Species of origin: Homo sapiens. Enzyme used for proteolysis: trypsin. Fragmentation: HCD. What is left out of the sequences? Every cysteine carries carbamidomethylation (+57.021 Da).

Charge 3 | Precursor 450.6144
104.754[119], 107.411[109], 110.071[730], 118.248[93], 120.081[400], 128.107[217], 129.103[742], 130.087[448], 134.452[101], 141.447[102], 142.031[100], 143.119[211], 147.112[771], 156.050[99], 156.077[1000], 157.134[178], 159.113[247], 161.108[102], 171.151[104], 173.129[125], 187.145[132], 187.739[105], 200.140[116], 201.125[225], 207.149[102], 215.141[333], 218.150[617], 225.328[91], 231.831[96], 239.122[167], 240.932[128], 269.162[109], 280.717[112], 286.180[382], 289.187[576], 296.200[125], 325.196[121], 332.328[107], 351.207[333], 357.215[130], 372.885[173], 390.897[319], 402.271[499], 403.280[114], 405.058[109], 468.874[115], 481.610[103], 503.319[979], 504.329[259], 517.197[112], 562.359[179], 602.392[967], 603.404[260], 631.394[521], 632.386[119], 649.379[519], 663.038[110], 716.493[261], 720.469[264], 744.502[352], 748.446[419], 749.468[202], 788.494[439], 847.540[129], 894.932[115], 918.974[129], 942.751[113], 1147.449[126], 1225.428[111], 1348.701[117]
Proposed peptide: (ac)-LRHLSVVTLAAK
P(correct): 0.99
Mods: acetylation on the N-terminus
Calculated mass: 1348.8191 Da
Explained intensity: 49%
Bonds covered: 8 of 11
Fragment ions:
- H immonium, 110.071
- a(1), 128.107
- y(1)-H2O, 129.103
- y(1)-NH3, 130.087
- y(1), 147.112
- internal TL-CO, 187.145
- y(2)-H2O, 200.140
- y(2)-NH3, 201.125
- internal TL, 215.141
- y(2), 218.150
- y(3), 289.187
- b(5) 2+, 325.196
- internal TLAA, 357.215
- y(4), 402.271
- y(5), 503.319
- y(6), 602.392
- b(5), 649.379
- b(6), 748.446
- y(8), 788.494